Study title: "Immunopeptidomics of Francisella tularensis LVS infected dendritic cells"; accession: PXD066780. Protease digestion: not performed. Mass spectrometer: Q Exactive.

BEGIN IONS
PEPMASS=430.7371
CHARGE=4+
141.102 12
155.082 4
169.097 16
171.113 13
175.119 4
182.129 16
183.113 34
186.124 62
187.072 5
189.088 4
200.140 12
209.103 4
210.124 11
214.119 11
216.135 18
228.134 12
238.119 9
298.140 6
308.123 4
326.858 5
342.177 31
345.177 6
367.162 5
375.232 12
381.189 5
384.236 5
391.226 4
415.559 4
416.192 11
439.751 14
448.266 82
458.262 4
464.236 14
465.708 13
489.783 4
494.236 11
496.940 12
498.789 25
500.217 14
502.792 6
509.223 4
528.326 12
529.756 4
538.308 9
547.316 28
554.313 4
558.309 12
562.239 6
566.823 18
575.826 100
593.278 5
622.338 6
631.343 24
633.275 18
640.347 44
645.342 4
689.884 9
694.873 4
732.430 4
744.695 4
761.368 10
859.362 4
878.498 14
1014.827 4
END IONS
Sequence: NVQVEGPTPNRPRKQ
Certainty: very strong, 99%
Modifications: none
Monoisotopic mass: 1718.9176 Da
Share of listed intensity explained: 59%
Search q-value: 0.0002
Source protein: Cytokine receptor common subunit beta (Csf2rb, P26955)
Species: Mus musculus
Measured neutral mass: 1718.919 Da
Fragment matches:
internal GP: 155.082
a2+: 186.124
internal EG: 187.072
internal VQ-CO: 200.140
b2+: 214.119
internal VQ: 228.134
b3+: 342.177
y6-NH3++: 391.226
y7-NH3++: 439.751
y7++: 448.266
y8-H2O++: 489.783
y8++: 498.789
y4+: 528.326
y9-H2O++: 538.308
y9++: 547.316
y10-H2O++: 566.823
y10++: 575.826
y11-H2O++: 631.343
y11++: 640.347
y12++: 689.884
y7-NH3+: 878.498